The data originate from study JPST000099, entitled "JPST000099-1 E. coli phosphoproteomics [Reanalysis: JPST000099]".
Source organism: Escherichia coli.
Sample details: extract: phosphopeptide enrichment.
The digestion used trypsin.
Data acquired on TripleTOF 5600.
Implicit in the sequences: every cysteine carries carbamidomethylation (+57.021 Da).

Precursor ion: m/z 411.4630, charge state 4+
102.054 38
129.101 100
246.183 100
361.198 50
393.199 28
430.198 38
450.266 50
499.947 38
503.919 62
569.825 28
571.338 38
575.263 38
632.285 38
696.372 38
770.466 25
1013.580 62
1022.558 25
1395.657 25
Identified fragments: 246.183 [y2 +VK] | 571.338 [y5 +PID] | 770.466 [y7 +AK] | 450.266 [y8++ +E] | 1013.580 [y9 +N] | 430.198 [b4] | 102.054 [E immonium]
Leading candidate: DKGEAENEAKPIDVK
P(correct): 90%
Lower-ranked matches: none close
Calculated monoisotopic mass: 1641.8210 Da | Protein match: NADH-quinone oxidoreductase subunit I (nuoI, P0AFD8) | Residues: 162-176 | Precursor neutral mass: 1641.823 Da | Stretches of unproven order: D1-E4, A5-E6, A9-K10, P11-D13, V14-K15